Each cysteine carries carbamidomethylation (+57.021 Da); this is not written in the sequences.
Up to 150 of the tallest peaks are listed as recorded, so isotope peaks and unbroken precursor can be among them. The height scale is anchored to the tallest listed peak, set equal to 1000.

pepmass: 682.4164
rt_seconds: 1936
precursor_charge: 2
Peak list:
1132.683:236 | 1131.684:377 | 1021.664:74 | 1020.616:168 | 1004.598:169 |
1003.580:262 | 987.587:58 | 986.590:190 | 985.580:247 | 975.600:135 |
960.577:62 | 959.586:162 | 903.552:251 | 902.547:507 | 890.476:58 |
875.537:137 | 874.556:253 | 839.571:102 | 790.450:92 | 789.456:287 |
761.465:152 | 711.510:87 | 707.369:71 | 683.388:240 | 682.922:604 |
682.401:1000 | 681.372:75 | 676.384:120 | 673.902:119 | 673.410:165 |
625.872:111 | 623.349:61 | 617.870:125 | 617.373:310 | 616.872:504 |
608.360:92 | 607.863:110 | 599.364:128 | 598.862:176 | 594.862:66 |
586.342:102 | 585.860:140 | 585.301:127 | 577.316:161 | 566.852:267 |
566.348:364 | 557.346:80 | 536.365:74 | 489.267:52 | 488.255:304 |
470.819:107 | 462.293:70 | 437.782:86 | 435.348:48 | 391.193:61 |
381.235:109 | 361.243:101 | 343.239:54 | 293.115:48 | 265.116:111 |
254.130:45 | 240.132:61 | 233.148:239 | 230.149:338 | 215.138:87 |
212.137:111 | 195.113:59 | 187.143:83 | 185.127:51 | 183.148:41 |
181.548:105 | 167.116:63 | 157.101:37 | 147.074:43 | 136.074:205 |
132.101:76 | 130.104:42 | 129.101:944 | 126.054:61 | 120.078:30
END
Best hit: YEKRVLITKTL (99%)
Modifications: none; Formula: C63H110N16O17; Theoretical neutral mass: 1362.8235 Da; Error: -3.8 ppm; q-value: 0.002; Protein: Secretoglobin family 1D member 1 (SCGB1D1, O95968); Taxon: Homo sapiens; Precursor neutral mass: 1362.818 Da; Residues the ladder does not order: Y1-E2, K3-R4
Identified fragments: y1 at 132.101, y2 at 233.148, y3 at 361.243, y4 at 462.293, y9^2+ at 536.365, b2 at 293.115, b4 at 577.316, b5 at 676.384, b6 at 789.456, b7 at 902.547, b8 at 1003.580, b9 at 1131.684, b9^2+ at 566.348, b10^2+ at 616.872, y2-H2O at 215.138, y3-H2O at 343.239, b8-H2O at 985.580, b9-H2O^2+ at 557.346, b10-H2O^2+ at 607.863, a2 at 265.116, a6 at 761.465, a8 at 975.600, parent-H2O^2+ at 673.410, parent-NH3^2+ at 673.902, int. TK-H2O at 212.137, int. TK at 230.149, immonium Y at 136.074, b9^2+ 13C at 566.852, b10-H2O^2+ 13C at 608.360, b10^2+ 13C at 617.373, b10^2+ 13C2 at 617.870, b7 13C at 903.552, b8-H2O 13C at 986.590, b8-H2O 13C2 at 987.587, b9 13C at 1132.683

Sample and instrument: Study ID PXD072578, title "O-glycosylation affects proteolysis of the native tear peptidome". The sample originates from Homo sapiens. Sample details: material: tear fluid; extract: endogenous peptides (10 kDa filtrate). These peptides were analyzed without prior protease digestion. Instrument: Orbitrap Eclipse; fragmentation: HCD.